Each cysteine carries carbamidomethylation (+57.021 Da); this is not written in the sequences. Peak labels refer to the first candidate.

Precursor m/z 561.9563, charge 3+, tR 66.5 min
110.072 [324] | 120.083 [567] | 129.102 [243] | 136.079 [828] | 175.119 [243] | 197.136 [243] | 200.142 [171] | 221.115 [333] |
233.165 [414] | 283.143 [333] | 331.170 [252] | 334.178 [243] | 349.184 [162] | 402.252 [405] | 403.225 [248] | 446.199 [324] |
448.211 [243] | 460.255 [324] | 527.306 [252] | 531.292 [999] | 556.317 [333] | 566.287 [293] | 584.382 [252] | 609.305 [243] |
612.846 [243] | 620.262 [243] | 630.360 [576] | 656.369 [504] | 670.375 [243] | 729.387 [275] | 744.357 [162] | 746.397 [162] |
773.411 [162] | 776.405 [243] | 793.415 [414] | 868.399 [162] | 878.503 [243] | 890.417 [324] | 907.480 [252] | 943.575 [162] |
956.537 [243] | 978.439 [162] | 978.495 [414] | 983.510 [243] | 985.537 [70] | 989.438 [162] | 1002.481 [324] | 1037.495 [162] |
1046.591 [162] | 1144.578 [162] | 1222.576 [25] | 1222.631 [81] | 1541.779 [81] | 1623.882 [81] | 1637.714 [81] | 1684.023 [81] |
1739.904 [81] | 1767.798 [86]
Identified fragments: 402.252 = y3 +VRQ | 531.292 = y4 +E | 630.360 = y5 +V | 793.415 = y6 +Y | 907.480 = y7 +N | 978.495 = y8 +A | 1222.631 = y10 +FP | 609.305 = b6 | 776.405 = y6-NH3 | 1037.495 = b10-NH3 | 283.143 = internal PAN | 334.178 = internal YGL | 120.083 = imm. F | 136.079 = imm. Y
Sequences that fit:
  GAYGLFPANYVEVRQ - very strong, 99%
Calculated monoisotopic mass: 1682.8417 Da | Precursor mass error: +3.2 ppm | Bonds covered: 8 of 14 | Neutral mass: 1682.847 Da | Residues the ladder does not order: G1-L5, V13-Q15

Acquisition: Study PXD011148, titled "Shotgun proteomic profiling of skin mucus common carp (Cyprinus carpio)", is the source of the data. The sample analysed here came from Cyprinus carpio. Proteolysis was carried out with trypsin. Instrument = TripleTOF 5600.